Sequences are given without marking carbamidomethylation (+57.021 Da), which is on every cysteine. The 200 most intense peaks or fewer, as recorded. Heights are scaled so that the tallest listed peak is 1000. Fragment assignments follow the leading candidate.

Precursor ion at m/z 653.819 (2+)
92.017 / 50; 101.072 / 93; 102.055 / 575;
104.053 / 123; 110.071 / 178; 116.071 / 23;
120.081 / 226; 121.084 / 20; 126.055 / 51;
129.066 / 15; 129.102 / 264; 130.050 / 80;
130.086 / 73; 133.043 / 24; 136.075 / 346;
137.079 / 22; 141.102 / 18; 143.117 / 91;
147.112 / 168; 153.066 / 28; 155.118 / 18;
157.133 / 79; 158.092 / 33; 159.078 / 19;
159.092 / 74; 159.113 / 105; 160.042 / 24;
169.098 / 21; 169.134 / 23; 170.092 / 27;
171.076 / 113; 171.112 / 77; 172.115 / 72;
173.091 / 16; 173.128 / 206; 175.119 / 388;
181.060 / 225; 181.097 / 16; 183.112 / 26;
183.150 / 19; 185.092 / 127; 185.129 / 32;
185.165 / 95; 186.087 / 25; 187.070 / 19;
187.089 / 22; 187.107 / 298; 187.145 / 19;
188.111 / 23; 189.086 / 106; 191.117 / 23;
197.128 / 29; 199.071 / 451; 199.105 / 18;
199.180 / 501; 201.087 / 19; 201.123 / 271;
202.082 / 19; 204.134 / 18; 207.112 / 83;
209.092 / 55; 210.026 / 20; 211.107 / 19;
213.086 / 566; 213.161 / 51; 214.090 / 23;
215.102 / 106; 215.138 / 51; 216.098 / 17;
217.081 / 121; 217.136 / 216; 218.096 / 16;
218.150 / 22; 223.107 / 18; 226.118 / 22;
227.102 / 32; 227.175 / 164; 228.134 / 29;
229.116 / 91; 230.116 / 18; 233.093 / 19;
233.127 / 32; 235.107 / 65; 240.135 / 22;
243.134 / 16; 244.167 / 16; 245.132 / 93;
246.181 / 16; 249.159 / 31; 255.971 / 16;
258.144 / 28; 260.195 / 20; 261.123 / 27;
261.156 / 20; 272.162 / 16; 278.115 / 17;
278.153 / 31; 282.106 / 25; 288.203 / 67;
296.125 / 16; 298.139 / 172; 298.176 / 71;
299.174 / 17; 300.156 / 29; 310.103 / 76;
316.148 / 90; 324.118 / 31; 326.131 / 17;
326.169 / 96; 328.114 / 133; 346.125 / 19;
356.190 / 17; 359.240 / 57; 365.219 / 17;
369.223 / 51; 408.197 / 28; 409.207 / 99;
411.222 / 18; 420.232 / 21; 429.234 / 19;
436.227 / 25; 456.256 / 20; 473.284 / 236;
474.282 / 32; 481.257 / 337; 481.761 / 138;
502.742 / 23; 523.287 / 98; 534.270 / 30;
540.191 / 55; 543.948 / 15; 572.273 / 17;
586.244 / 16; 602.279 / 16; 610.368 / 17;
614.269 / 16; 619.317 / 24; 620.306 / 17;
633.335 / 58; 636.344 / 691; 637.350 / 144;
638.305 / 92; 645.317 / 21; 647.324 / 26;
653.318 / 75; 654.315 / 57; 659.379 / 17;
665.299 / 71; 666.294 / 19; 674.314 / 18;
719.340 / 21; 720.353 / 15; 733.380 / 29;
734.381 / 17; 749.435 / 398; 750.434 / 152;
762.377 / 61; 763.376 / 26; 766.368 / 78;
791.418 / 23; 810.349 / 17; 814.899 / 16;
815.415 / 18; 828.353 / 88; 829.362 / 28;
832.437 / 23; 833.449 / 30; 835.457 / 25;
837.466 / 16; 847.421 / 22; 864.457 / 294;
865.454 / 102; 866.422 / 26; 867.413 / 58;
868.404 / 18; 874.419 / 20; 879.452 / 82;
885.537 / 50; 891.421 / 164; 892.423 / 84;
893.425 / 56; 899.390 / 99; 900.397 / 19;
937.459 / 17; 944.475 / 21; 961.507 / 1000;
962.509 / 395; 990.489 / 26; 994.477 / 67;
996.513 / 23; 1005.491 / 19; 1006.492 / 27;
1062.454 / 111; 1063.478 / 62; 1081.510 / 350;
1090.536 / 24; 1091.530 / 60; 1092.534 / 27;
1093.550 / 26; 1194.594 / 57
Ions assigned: 175.119 -> y1, 288.203 -> y2, 359.240 -> y3, 473.284 -> y4, 636.344 -> y5, 749.435 -> y6, 864.457 -> y7, 961.507 -> y8, 481.257 -> y8^2, 217.081 -> b2, 346.125 -> b3, 158.092 -> y1-NH3, 456.256 -> y4-NH3, 619.317 -> y5-NH3, 847.421 -> y7-NH3, 944.475 -> y8-NH3, 199.071 -> b2-H2O, 328.114 -> b3-H2O, 540.191 -> b5-H2O, 102.055 -> a1, 189.086 -> a2, 326.169 -> PDI internal, 674.314 -> PDIYNA internal, 136.075 -> immonium Y, 137.079 -> immonium Y iso1, 481.761 -> y8^2 iso1, 637.350 -> y5 iso1, 750.434 -> y6 iso1, 865.454 -> y7 iso1, 962.509 -> y8 iso1
Match: ESEPDIYNAIR
Confidence: 99%
Formula: C56H87N15O21 | Explained intensity: 39% | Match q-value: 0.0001 | Measured neutral mass: 1305.623 Da

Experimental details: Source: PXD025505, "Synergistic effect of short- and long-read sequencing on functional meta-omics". The study compares short-read, long-read and hybrid metagenomic assemblies for gene and protein prediction. For one human fecal sample from a healthy volunteer, metatranscriptomic and metaproteomic data were used to check the metagenome-based protein predictions. The single metaproteomic run is searched against the predicted protein databases. Protein cleavage by trypsin. Acquisition was done on Q Exactive HF.